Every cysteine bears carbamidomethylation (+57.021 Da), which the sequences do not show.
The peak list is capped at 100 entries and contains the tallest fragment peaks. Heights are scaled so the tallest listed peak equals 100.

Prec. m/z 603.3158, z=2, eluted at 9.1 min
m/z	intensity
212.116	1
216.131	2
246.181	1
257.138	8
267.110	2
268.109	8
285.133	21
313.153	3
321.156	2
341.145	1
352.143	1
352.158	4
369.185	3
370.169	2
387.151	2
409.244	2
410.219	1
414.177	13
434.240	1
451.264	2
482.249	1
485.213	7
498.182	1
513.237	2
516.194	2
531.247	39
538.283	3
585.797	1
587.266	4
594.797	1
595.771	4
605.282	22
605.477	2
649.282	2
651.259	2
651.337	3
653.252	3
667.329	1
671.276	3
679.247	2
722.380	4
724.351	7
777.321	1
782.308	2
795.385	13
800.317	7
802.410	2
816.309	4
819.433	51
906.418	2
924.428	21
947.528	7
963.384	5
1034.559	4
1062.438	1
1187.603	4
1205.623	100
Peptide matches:
1. GNSKPAAELYR 99%
Modifications: none
Calculated mass: 1204.6200 Da
Intensity explained: 43%
Source protein: oligopeptidase A (Amuc_2167, B2UPU6)
Species: Akkermansia muciniphila
Observed mass: 1204.617 Da
Order not shown by the fragments: G1-N2, A7-E8, L9-R11
Peak annotations: 321.156: y2-NH3+; 369.185: b4-H2O+; 370.169: b4-NH3+; 410.219: y7++; 434.240: y3-NH3+; 451.264: y3+; 594.797: parent-NH3++; 651.337: y5+; 722.380: y6+; 802.410: y7-NH3+; 819.433: y7+; 947.528: y8+; 1034.559: y9+; 1205.623: parent+

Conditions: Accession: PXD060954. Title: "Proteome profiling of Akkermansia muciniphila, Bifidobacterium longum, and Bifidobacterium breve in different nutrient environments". Taxon: Akkermansia muciniphila ATCC BAA-835. Proteins were subjected to digestion with trypsin. Instrument for these spectra: timsTOF Pro.